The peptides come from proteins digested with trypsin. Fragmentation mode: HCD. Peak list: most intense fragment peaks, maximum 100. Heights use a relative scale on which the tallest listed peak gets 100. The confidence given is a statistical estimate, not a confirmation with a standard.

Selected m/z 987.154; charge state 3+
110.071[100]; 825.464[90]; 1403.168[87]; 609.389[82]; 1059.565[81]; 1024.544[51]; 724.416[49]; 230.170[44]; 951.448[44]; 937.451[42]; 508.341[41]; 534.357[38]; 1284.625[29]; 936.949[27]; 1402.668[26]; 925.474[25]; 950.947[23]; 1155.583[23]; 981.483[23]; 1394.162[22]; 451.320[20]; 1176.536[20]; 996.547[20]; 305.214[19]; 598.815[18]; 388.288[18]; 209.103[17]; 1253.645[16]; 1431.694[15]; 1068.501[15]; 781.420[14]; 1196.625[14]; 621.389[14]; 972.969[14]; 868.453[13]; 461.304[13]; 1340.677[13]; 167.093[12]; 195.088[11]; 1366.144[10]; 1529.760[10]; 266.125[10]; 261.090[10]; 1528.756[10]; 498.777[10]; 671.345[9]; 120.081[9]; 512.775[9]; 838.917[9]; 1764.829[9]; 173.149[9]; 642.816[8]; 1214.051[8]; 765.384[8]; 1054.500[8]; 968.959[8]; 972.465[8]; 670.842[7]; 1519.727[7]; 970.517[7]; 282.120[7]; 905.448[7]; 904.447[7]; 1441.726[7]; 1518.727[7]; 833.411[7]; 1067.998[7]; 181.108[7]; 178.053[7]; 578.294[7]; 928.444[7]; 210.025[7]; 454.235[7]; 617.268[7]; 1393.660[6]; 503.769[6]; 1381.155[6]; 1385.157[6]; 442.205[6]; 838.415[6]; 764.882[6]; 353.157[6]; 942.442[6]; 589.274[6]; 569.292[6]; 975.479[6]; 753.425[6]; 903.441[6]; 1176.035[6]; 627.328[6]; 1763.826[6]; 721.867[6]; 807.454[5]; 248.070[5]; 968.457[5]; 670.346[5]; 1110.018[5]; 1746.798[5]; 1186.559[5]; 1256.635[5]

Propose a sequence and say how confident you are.
TK(tmtpro)SC(cam)SGVMEFSTSGHAYTDTGK(tmtpro)
Confidence in the match: 0.90
Other possibilities: K(tmtpro)TSC(cam)SGVMEFSTSGHAYTDTGK(tmtpro) - 0.05
Two adjacent residues could be the other way round.

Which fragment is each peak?
110.071 -> H immonium | 120.081 -> F immonium | 167.093 -> internal GH-CO | 181.108 -> internal HA-CO | 195.088 -> internal GH | 209.103 -> internal HA | 248.070 -> internal SC(cam) | 261.090 -> internal ME | 266.125 -> internal GHA | 282.120 -> internal SGH | 305.214 -> cleaved tag | 353.157 -> internal SGHA | 451.320 -> y1 | 454.235 -> b6-H2O++ | 503.769 -> b7-H2O++ | 508.341 -> y2 | 512.775 -> b7++ | 534.357 -> b2 | 569.292 -> b8-H2O++ | 578.294 -> b8++ | 598.815 -> y8++ | 609.389 -> y3 | 621.389 -> b3 | 627.328 -> y9++ | 642.816 -> b9++ | 670.842 -> y10++ | 671.345 -> y10++ isotope | 724.416 -> y4 | 753.425 -> a4 | 764.882 -> y12++ | 765.384 -> y12++ isotope | 781.420 -> b4 | 807.454 -> y5-H2O | 825.464 -> y5 | 838.415 -> y13++ | 838.917 -> y13++ isotope | 868.453 -> b5 | 925.474 -> b6 | 942.442 -> b15-NH3++ | 950.947 -> b15++ | 951.448 -> b15++ isotope | 968.457 -> y15++ | 968.959 -> y15++ isotope | 970.517 -> y6-H2O | 981.483 -> prec-NH3+++ | 996.547 -> a7 | 1024.544 -> b7 | 1059.565 -> y7 | 1067.998 -> b17++ | 1068.501 -> b17++ isotope | 1110.018 -> b18-NH3++ | 1155.583 -> b8 | 1176.035 -> b19++ | 1196.625 -> y8 | 1253.645 -> y9 | 1256.635 -> a9 | 1284.625 -> b9 | 1340.677 -> y10 | 1431.694 -> b10 | 1441.726 -> y11 | 1518.727 -> b11 | 1519.727 -> b11 isotope | 1528.756 -> y12 | 1529.760 -> y12 isotope | 1746.798 -> b14-NH3 | 1763.826 -> b14 | 1764.829 -> b14 isotope

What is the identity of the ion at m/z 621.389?
Peak m/z 621.389 -> b3: the first 3 residues (TKS), charge 1+.

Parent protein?
Non-selective voltage-gated ion channel VDAC3 (Vdac3, Q5EBQ0, Mus musculus), residues 33 to 54.

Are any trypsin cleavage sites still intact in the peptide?
1 altogether: after K2.

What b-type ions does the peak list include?
b2, b3, b4, b5, b6, b7, b8, b9, b10, b11, b14, b15, b17 and b19.